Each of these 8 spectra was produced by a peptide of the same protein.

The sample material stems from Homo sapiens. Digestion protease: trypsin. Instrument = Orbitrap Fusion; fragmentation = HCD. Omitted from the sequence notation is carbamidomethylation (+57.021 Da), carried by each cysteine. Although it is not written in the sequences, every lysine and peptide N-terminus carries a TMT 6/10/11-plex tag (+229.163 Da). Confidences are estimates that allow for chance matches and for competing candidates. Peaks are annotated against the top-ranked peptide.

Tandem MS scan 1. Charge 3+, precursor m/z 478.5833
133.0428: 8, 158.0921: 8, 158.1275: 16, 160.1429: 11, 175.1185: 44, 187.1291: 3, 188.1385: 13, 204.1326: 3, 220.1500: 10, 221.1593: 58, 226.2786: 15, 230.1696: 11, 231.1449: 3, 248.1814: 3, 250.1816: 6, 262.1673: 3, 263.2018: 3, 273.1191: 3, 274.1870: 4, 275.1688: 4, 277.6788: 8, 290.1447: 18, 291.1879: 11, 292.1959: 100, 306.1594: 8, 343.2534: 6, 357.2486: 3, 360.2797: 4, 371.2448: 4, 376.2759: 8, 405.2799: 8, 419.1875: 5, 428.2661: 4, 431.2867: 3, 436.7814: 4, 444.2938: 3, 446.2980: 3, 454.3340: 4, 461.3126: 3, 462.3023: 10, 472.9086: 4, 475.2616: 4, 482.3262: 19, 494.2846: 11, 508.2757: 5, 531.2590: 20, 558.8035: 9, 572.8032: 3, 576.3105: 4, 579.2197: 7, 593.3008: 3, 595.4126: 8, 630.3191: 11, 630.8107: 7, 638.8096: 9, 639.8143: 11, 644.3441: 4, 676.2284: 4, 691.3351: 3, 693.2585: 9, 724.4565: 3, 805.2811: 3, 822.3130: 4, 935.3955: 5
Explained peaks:
* 175.1185 = y1
* 482.3262 = b2-NH3
* 290.1447 = y2
* 230.1696 = cleaved tag
* 630.3191 = b8++
* 693.2585 = y5
* 595.4126 = b3-NH3
* 158.0921 = y1-NH3
* 133.0428 = immonium C(cam)
* 579.2197 = y4
* 250.1816 = b2++
* 343.2534 = b1
* 419.1875 = y3
* 508.2757 = b6++
* 935.3955 = y7
* 822.3130 = y6
* 428.2661 = b5++
* 371.2448 = b4++
* 472.9086 = precursor-NH3+++
* 676.2284 = y5-NH3
* 572.8032 = b7++
* 724.4565 = b4-NH3
* 805.2811 = y6-NH3
* 273.1191 = y2-NH3
Assignment: LRLENCEDR - 99%

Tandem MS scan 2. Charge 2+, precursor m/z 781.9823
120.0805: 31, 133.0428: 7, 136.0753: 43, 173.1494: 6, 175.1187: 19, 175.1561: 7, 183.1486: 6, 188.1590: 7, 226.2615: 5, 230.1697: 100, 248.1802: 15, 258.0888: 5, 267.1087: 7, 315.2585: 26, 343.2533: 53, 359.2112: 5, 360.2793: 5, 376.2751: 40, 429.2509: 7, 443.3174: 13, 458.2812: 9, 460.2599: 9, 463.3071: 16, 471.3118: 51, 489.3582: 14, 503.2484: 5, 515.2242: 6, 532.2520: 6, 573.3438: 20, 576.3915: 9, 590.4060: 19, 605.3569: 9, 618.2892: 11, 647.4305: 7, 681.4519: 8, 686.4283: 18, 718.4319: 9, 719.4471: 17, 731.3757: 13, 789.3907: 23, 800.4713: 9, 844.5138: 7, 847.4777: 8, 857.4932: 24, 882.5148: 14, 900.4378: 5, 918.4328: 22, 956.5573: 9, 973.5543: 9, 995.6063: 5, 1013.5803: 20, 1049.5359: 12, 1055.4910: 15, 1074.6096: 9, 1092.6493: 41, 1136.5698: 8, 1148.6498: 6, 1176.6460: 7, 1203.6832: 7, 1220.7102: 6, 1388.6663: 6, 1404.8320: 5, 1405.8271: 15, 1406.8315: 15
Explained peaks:
* 230.1697 = cleaved tag
* 343.2533 = b1
* 471.3118 = b2
* 136.0753 = immonium Y
* 1092.6493 = y7
* 376.2751 = y1
* 315.2585 = a1
* 590.4060 = y3
* 719.4471 = y4
* 882.5148 = y5
* 489.3582 = y2
* 443.3174 = a2
* 973.5543 = b6
* 1074.6096 = b7
* 681.4519 = b4
* 1203.6832 = y8-NH3
* 844.5138 = b5
* 1220.7102 = y8
* 995.6063 = y6
* 503.2484 = internal PLYE
Assignment: LQPLYETLK - 99%

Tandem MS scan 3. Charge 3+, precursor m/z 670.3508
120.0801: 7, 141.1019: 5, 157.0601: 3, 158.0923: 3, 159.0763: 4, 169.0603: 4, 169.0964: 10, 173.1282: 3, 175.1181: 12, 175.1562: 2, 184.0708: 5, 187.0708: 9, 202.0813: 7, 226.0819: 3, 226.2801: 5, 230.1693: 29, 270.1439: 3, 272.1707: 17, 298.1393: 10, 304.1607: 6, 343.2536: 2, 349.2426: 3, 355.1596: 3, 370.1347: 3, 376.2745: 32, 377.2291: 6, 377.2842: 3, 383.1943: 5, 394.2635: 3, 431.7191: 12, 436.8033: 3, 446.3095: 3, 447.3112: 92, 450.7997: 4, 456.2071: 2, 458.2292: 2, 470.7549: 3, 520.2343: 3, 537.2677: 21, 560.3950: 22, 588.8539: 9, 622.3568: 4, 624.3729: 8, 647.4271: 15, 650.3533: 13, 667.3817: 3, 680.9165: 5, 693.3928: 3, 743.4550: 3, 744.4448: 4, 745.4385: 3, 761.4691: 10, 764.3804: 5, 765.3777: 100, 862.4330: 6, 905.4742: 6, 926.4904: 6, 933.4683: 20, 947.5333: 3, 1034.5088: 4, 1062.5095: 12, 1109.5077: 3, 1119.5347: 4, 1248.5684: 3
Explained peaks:
* 765.3777 = b4
* 447.3112 = y2
* 376.2745 = y1
* 230.1693 = cleaved tag
* 560.3950 = y3
* 537.2677 = b2
* 933.4683 = b6
* 647.4271 = y4
* 650.3533 = b3
* 1062.5095 = b7
* 169.0964 = internal PA
* 761.4691 = y5
* 298.1393 = internal PAE
* 187.0708 = internal EG
* 202.0813 = internal NS
* 120.0801 = immonium F
* 862.4330 = b5
* 905.4742 = a6
* 141.1019 = internal PA-CO
* 184.0708 = internal NS-H2O
* 622.3568 = a3
* 744.4448 = y5-NH3
* 169.0603 = internal EG-H2O
* 1119.5347 = b8
* 1034.5088 = a7
* 159.0763 = internal EG-CO
* 349.2426 = a1
* 1248.5684 = b9
* 947.5333 = y7
* 743.4550 = y5-H2O
* 355.1596 = internal PAEG
Assignment: FCLDPAEGENSIAK - 99%

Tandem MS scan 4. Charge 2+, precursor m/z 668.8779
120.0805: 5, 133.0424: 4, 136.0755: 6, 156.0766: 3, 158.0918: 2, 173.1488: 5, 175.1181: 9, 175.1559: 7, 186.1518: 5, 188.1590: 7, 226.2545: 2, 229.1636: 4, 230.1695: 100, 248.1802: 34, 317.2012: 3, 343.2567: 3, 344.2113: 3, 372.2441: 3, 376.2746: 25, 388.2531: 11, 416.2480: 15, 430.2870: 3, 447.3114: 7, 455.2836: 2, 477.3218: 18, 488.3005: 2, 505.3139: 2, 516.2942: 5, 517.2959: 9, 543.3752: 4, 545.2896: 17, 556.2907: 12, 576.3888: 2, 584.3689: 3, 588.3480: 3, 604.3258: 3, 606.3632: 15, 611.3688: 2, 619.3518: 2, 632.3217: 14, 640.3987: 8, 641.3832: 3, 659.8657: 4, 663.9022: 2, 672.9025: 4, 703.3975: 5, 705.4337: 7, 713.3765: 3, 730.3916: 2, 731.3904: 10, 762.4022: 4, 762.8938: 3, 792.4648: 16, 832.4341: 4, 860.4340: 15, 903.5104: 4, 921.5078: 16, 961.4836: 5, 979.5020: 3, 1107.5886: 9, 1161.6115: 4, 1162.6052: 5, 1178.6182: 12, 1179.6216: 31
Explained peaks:
* 230.1695 = cleaved tag
* 376.2746 = y1
* 477.3218 = y2
* 545.2896 = b2
* 921.5078 = y6
* 792.4648 = y5
* 416.2480 = b1
* 860.4340 = b5
* 606.3632 = y3
* 632.3217 = b3
* 388.2531 = a1
* 731.3904 = b4
* 517.2959 = a2
* 705.4337 = y4
* 703.3975 = a4
* 961.4836 = b6
* 659.8657 = precursor-H2O++
* 832.4341 = a5
* 588.3480 = y3-H2O
* 713.3765 = b4-H2O
* 604.3258 = a3
* 344.2113 = y4-H2O++
Assignment: WESVETK - 99%

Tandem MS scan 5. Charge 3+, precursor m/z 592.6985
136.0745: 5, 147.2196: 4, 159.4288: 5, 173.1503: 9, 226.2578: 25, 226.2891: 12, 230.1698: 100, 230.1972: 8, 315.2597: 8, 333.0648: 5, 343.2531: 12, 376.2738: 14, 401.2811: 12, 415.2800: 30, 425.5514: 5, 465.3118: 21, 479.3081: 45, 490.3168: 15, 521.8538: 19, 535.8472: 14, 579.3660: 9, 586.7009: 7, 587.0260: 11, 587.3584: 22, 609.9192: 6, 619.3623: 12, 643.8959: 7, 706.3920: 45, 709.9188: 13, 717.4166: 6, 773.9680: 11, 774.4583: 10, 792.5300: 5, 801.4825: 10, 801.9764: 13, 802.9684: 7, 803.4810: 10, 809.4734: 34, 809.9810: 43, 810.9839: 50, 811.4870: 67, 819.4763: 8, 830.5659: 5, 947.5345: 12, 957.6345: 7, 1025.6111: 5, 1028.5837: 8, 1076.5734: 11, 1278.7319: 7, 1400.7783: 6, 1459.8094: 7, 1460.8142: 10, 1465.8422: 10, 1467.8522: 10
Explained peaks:
* 230.1698 = cleaved tag
* 706.3920 = y4
* 479.3081 = b4++
* 415.2800 = b3++
* 587.3584 = precursor-NH3+++ isotope
* 490.3168 = y2
* 376.2738 = y1
* 535.8472 = b5++
* 343.2531 = b1
* 947.5345 = y6
* 619.3623 = y3
* 587.0260 = precursor-NH3+++
* 1076.5734 = y7
* 579.3660 = b6++
* 819.4763 = y5
* 315.2597 = a1
* 586.7009 = precursor-H2O+++
* 717.4166 = y8++
Assignment: IKEQISENK - 99%

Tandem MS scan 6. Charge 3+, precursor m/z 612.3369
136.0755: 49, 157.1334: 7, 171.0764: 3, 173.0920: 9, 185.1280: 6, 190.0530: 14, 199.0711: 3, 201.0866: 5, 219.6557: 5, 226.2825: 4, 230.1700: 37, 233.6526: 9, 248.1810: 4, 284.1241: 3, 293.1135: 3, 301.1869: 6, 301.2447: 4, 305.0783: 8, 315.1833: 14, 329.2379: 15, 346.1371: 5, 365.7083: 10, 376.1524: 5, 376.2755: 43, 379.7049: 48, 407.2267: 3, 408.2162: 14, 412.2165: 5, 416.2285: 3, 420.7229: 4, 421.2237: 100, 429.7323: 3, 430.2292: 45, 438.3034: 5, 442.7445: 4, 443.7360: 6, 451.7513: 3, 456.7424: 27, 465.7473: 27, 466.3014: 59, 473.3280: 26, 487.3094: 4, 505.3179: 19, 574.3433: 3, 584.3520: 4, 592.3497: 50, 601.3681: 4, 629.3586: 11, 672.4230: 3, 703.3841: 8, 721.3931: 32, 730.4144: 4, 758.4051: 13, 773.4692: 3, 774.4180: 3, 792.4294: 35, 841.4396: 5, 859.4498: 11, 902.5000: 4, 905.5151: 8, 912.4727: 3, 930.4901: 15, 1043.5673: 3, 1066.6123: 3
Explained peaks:
* 421.2237 = b5-H2O++
* 466.3014 = b2
* 592.3497 = y3
* 136.0755 = immonium Y
* 379.7049 = b4++
* 430.2292 = b5++
* 376.2755 = y1
* 230.1700 = cleaved tag
* 792.4294 = y5
* 721.3931 = y4
* 465.7473 = b6++
* 456.7424 = b6-H2O++
* 505.3179 = y2
* 329.2379 = b1
* 930.4901 = b6
* 315.1833 = b3++
* 758.4051 = b4
* 859.4498 = b5
* 629.3586 = b3
* 173.0920 = internal TA
* 233.6526 = b2++
* 703.3841 = y4-H2O
* 905.5151 = y6
* 157.1334 = internal AL-CO
* 185.1280 = internal AL
* 438.3034 = a2
* 201.0866 = internal AE
* 841.4396 = b5-H2O
* 487.3094 = y2-H2O
* 301.2447 = a1
* 601.3681 = a3
* 912.4727 = b6-H2O
* 1043.5673 = b7
* 293.1135 = internal YE
* 774.4180 = y5-H2O
* 574.3433 = y3-H2O
Assignment: VHYETALAESEK - 99%

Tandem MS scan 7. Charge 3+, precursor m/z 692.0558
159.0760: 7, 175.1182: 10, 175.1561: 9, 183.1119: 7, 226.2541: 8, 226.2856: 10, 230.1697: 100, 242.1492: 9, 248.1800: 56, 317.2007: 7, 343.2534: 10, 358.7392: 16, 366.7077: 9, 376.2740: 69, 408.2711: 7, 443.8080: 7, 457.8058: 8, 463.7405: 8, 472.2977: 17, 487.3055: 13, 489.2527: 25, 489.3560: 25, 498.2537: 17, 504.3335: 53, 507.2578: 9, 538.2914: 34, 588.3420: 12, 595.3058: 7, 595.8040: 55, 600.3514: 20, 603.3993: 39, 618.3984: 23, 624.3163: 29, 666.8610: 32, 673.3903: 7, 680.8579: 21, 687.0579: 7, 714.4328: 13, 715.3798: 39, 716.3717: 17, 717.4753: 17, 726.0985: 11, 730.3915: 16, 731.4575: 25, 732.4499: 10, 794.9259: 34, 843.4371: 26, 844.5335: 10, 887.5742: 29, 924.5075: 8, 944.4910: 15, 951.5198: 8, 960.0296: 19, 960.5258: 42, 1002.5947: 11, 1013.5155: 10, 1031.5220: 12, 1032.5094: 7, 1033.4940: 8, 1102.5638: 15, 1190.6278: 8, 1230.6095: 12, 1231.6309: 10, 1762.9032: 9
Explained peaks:
* 230.1697 = cleaved tag
* 376.2740 = y1
* 504.3335 = y2
* 715.3798 = b4
* 603.3993 = y3
* 843.4371 = b5
* 731.4575 = y4
* 600.3514 = b3
* 472.2977 = b2
* 1102.5638 = b8
* 944.4910 = b6
* 714.4328 = y4-NH3
* 487.3055 = y2-NH3
* 1031.5220 = b7
* 1230.6095 = b9
* 844.5335 = y5
* 343.2534 = b1
* 1013.5155 = b7-H2O
Assignment: LEQDQTSAQLQVQK - 99%

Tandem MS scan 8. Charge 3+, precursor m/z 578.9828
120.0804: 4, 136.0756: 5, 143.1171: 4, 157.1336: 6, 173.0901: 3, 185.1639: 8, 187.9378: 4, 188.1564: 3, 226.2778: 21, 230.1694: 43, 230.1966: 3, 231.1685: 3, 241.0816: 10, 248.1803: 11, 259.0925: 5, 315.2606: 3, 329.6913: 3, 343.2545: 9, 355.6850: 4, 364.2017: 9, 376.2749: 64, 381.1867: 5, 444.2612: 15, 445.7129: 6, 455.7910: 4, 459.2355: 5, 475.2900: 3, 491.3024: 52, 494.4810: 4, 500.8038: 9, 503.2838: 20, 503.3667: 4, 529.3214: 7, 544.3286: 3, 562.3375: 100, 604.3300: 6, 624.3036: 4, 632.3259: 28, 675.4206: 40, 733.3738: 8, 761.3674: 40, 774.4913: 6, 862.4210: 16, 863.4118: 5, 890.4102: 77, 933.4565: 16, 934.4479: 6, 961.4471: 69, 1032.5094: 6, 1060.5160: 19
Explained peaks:
* 562.3375 = y3
* 890.4102 = b5
* 961.4471 = b6
* 376.2749 = y1
* 491.3024 = y2
* 230.1694 = cleaved tag
* 675.4206 = y4
* 761.3674 = b4
* 632.3259 = b3
* 503.2838 = b2
* 1060.5160 = b7
* 933.4565 = a6
* 862.4210 = a5
* 241.0816 = internal EE-H2O
* 343.2545 = b1
* 733.3738 = a4
* 604.3300 = a3
* 774.4913 = y5
* 259.0925 = internal EE
* 544.3286 = y3-H2O
* 315.2606 = a1
* 475.2900 = a2
Assignment: LCEEEAVIADK - 99%

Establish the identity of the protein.
Dystonin (DST, Q03001).